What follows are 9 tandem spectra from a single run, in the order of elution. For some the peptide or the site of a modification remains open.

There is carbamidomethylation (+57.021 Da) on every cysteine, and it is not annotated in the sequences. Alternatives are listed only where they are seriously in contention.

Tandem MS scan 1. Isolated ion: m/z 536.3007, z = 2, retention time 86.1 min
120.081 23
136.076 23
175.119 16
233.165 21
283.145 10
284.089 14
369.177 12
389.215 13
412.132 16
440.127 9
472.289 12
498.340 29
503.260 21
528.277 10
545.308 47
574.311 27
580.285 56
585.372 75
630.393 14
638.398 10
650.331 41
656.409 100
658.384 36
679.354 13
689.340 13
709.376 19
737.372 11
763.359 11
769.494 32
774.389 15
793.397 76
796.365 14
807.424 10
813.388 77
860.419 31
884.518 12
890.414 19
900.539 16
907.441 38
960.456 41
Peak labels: 175.119 -> y1 +R | 498.340 -> y4 +PLL | 585.372 -> y5 +S | 656.409 -> y6 +A | 769.494 -> y7 +L | 884.518 -> y8 +D | 638.398 -> y6-H2O | 284.089 -> b3-H2O
Assignment: EGDLASPLLR as its M+1 isotope
Reliability: very high

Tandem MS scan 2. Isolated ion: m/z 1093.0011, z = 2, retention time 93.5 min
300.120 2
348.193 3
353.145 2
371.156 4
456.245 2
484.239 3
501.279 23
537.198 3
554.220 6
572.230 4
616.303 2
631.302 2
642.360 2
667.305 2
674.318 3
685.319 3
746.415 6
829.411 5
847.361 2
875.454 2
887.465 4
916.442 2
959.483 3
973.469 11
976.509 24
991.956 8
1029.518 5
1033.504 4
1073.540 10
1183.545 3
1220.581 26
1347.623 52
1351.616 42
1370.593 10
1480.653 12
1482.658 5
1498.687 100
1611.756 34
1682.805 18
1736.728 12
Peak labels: 746.415 -> y6 | 875.454 -> y7 +E | 976.509 -> y8 +T | 1220.581 -> y10 +ED | 1351.616 -> y11 +M | 1498.687 -> y12 +F | 1611.756 -> y13 +I | 1682.805 -> y14 +A | 572.230 -> b6 | 685.319 -> b7 +I | 959.483 -> y8-NH3 | 1073.540 -> y9-H2O | 1480.653 -> y12-H2O | 554.220 -> b6-H2O | 667.305 -> b7-H2O | 300.120 -> int(PDS) | 371.156 -> int(PDSA) | 484.239 -> int(PDSAI)
Assignment: SNPDSAIFMEDTETEVNRK as its M+2 isotope
Reliability: high

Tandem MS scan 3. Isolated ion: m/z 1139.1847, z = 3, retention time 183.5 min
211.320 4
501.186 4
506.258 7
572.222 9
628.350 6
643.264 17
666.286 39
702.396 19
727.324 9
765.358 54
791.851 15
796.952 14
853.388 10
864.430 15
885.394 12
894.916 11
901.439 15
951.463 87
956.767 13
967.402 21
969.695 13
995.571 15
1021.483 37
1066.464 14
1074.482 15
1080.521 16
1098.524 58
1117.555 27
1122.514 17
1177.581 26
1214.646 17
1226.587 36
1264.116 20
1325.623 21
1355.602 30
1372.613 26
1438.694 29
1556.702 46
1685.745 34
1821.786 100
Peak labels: 506.258 -> y4 | 666.286 -> y5 +C | 765.358 -> y6 +V | 864.430 -> y7 +V | 951.463 -> y8 +S | 1098.524 -> y9 +F | 1226.587 -> y10 +Q | 1556.702 -> y13 +SNE | 1080.521 -> y9-H2O | 885.394 -> b15-H2O++
Assignment: QMYEEGIRDYVAQM[+15.9949]GASNEQFSVVCTETR as its M+1 isotope
Reliability: low
Other candidates: QM[+15.9949]YEEGIRDYVAQMGASNEQFSVVCTETR as its M+1 isotope [very low]
The fragments leave the site open.

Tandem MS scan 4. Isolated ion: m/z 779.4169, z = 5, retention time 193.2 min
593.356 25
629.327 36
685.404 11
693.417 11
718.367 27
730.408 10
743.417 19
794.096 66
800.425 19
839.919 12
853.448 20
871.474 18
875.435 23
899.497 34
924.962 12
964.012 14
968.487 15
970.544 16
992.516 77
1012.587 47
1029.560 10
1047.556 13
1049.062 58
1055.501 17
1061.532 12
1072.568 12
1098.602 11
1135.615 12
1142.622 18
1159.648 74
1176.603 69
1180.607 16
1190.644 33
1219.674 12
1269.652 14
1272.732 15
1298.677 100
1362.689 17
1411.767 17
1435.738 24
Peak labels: 593.356 -> y5 | 730.408 -> y6 +H | 1219.674 -> y10 | 964.012 -> y16++ | 992.516 -> y17++ +G | 1049.062 -> y18++ +I | 1098.602 -> y19++ +V | 1190.644 -> y21++ +PS | 794.096 -> y21+++ | 968.487 -> b11-H2O | 1055.501 -> b12-H2O
Assignment: AAVDSLSTPSGSLVVGAPSVIGSQQHQVFTQLHPALHR as its M+1 isotope
Reliability: low

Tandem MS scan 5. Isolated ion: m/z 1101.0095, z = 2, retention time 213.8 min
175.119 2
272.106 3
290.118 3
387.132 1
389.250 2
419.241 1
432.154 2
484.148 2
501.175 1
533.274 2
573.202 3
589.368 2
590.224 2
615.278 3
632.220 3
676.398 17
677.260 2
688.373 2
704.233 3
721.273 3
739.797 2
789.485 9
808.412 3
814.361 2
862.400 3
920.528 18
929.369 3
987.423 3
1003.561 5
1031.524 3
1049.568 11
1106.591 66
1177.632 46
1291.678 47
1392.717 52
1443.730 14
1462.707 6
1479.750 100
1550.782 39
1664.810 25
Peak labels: 175.119 -> y1 +R | 389.250 -> y3 +TL | 589.368 -> y5 +SL | 676.398 -> y6 +S | 789.485 -> y7 +I | 920.528 -> y8 +M | 1049.568 -> y9 +E | 1106.591 -> y10 +G | 1177.632 -> y11 +A | 1291.678 -> y12 +N | 1392.717 -> y13 +T | 1479.750 -> y14 +S | 1550.782 -> y15 +A | 1664.810 -> y16 +N | 290.118 -> b3 +MSA | 721.273 -> b7 | 1462.707 -> y14-NH3 | 272.106 -> b3-H2O | 632.220 -> b6-H2O | 704.233 -> b7-NH3 | 432.154 -> int(AMDN)
Assignment: MSAMDNASTNAGEMISSLTLR as its M+1 isotope
Reliability: very high

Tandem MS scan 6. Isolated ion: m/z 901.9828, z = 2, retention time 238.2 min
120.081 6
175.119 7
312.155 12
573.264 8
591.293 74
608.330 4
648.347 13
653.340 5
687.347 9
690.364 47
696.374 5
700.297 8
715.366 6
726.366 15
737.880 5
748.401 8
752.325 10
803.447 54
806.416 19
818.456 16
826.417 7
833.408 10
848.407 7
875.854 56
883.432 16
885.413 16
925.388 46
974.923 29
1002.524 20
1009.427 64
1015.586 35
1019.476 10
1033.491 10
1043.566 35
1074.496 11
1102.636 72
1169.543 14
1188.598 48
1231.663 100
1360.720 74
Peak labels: 175.119 -> y1 +R | 591.293 -> y5 | 690.364 -> y6 +V | 803.447 -> y7 +L | 1102.636 -> y10 +SIV | 1231.663 -> y11 +E | 1360.720 -> y12 +E
Assignment: GVVWEESIVLVPSTMR as its M+1 isotope
Reliability: very high

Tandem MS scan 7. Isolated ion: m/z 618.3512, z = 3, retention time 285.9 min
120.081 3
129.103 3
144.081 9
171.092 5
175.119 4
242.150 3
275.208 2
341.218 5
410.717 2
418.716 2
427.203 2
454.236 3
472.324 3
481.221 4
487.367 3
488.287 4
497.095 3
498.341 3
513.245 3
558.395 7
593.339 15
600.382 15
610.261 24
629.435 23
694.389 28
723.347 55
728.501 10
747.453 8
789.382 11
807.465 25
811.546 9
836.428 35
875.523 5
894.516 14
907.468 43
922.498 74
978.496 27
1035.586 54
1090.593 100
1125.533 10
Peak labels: 275.208 -> y2 +KK | 487.367 -> y4 +VL | 558.395 -> y5 +A | 629.435 -> y6 +A | 728.501 -> y7 +V | 875.523 -> y8 +M[+15.9949] | 481.221 -> b4 | 610.261 -> b5 +E | 723.347 -> b6 +L | 836.428 -> b7 +I | 418.716 -> b7++ | 907.468 -> b8 +A | 454.236 -> b8++ | 978.496 -> b9 +A | 1125.533 -> b10 +M[+15.9949] | 129.103 -> y1-H2O | 242.150 -> int(VAA) | 341.218 -> int(VAAV) | 120.081 -> immonium F
Assignment: [+27.9949]-FPAHELIAAM[+15.9949]VAAVLKK
Reliability: high

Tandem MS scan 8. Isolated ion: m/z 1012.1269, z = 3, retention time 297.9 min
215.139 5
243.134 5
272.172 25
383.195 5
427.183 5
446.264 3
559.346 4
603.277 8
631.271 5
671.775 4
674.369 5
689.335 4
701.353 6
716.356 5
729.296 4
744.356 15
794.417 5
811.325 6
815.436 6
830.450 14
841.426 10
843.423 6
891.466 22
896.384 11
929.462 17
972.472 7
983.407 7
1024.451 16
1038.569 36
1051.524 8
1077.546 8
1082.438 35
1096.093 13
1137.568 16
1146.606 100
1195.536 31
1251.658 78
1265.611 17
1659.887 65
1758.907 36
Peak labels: 272.172 -> y2 +PR | 896.384 -> y7 | 1024.451 -> y8 +Q | 1265.611 -> y10 +QL | 811.325 -> b8 | 1082.438 -> b11 +EAA | 1195.536 -> b12 +I | 671.775 -> b13++ +M[+15.9949] | 729.296 -> b14++ +D
Assignment: VSGEEGHDEAAIM[+15.9949]DALQQLQSW[+31.9898]GFDPR
Reliability: very low

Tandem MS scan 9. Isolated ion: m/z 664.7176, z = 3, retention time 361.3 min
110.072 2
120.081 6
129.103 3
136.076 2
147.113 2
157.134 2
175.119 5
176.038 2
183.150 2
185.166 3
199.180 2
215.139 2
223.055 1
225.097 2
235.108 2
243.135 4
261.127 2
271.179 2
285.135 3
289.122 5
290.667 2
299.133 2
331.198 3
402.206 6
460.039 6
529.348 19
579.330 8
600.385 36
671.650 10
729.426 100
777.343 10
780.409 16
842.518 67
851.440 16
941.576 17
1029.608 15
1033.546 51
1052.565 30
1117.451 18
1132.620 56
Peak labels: 175.119 -> y1 +R | 529.348 -> y4 +LQL | 600.385 -> y5 +A | 729.426 -> y6 +E | 842.518 -> y7 +L | 941.576 -> y8 +V | 176.038 -> b1 +[+27.9949]-M[+15.9949] | 289.122 -> b2 +L | 402.206 -> b3 +I | 780.409 -> b6 +QLH | 851.440 -> b7 +A | 271.179 -> y2-NH3 | 1033.546 -> b9-H2O | 1132.620 -> b10-H2O | 261.127 -> a2 | 215.139 -> int(LE-CO) | 243.135 -> int(LE) | 110.072 -> immonium H
Assignment: [+27.9949]-M[+15.9949]LIQLHALSVLEALQLR
Reliability: high

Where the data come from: The study covers Homo sapiens and Toxoplasma gondii RH. Recorded for this sample: strain: RH AP2XII-1 mAID / AP2XI-2 mAID; material: infected human foreskin fibroblast cells; genotype: AP2XII-1 and AP2XI-2 conditional double knockdown (auxin-inducible degron); treatment: indole-3-acetic acid (AP2 depletion); time: 48 h; medium: DMEM with 10% fetal bovine serum. Peptides were generated by digestion with trypsin. Tandem mass spectra were obtained on Q Exactive HF.